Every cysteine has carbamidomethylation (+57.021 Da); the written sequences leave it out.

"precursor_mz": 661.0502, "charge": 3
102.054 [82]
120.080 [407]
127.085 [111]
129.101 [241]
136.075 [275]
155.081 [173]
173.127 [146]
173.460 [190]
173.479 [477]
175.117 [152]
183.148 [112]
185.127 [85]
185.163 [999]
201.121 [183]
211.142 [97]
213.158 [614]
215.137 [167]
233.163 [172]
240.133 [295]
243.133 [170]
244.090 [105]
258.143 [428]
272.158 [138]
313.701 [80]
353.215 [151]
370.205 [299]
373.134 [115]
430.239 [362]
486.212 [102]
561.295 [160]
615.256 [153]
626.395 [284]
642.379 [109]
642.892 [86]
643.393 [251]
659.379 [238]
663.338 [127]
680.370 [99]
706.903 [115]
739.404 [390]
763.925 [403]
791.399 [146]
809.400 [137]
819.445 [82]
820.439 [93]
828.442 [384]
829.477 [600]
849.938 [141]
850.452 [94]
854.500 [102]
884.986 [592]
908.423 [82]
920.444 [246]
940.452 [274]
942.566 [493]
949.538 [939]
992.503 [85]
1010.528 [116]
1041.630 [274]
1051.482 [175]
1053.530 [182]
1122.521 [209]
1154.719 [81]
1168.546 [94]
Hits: {"IVIENEELVLGLTKPASR": "99%"}
Calculated mass: 1980.1255 Da
Error: +1.6 ppm
Explained intensity: 41%
Cleavages seen: 12 of 17
Protein match: Twinfilin-1 (ROHU_003826, A0A498NTA0)
Taxon: Labeo rohita
Order not shown by the fragments: I1-V2, G11-L12, T13-K14, P15-S17
Labelled peaks:
175.117 → y1 +R
430.239 → y4 +PAS
659.379 → y6 +TK
829.477 → y8 +GL
942.566 → y9 +L
1041.630 → y10 +V
1154.719 → y11 +L
642.379 → y12++ +E
706.903 → y13++ +E
763.925 → y14++ +N
828.442 → y15++ +E
884.986 → y16++ +I
213.158 → b2 +IV
819.445 → y15-H2O++
809.400 → b7-H2O
185.163 → a2
272.158 → internal GLT
373.134 → internal ENE
486.212 → internal IENE
102.054 → imm. E

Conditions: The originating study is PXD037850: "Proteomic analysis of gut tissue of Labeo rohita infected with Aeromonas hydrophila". This sample is of Labeo rohita origin. Sample conditions: material: intestine tissue; treatment: vehicle (PBS injection); time: 48 hours post infection. Cleaved with trypsin. The mass spectrometer used was Orbitrap Fusion, with HCD as the fragmentation method.